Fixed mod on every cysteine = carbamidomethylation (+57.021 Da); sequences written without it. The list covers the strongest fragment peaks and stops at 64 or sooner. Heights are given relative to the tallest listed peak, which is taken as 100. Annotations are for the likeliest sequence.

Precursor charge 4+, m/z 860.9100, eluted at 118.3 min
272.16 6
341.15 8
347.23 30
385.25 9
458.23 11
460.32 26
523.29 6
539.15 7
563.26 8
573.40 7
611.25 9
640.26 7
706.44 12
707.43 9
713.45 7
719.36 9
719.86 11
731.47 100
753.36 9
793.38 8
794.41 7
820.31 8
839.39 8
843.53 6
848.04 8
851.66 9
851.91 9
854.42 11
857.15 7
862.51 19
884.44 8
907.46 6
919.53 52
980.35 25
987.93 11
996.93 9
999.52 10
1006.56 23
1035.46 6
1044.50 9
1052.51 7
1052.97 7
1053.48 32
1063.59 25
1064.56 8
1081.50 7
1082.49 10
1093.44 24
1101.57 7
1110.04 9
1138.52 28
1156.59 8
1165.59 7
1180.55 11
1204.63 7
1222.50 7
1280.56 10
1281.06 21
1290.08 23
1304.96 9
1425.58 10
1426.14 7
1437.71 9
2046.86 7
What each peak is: 347.23 y3, 460.32 y4, 573.40 y5, 731.47 y7, 862.51 y8, 919.53 y9, 1006.56 y10, 1063.59 y11, 458.23 b4, 820.31 b7, 980.35 b8, 1093.44 b9, 611.25 b10++, 1425.58 b12, 1052.97 b18++, 1081.50 b19++, 1138.52 b21++, 523.29 y11-H2O++, 1204.63 y13-NH3, 999.52 y21-NH3++, 1101.57 y23-NH3++, 1165.59 y24-NH3++, 987.93 b17-NH3++, 1280.56 b25-H2O++, 1281.06 b25-NH3++, 272.16 internal-GTL, 385.25 internal-GTLL, 1053.48 b18++ M+1
Proposed peptides:
#1 KEAESCDCLQGFQLTHSLGGGTGSGMGTLLLSK at M+1 (weak)
#2 KEAESCDCLQGFQ[Deamidated]LTHSLGGGTGSGMGTLLLSK (weak)
Observed mass: 3439.611 Da (M+1 peak)

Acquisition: Derived from Homo sapiens. This study profiles the proteome of human erythropoiesis using erythroid cells cultured from umbilical cord blood, following protein expression across successive stages of erythroid differentiation with label-free quantification. This dataset is one of four experiments. Each culture day was fractionated into four SCX fractions and injected on a Q Exactive, some fractions more than once. Experimental condition: material: erythroid cells differentiated from umbilical cord blood; fraction: SCX fraction 1; method: label-free, Q Exactive. Digestion protease: trypsin. Fragmentation was done with HCD.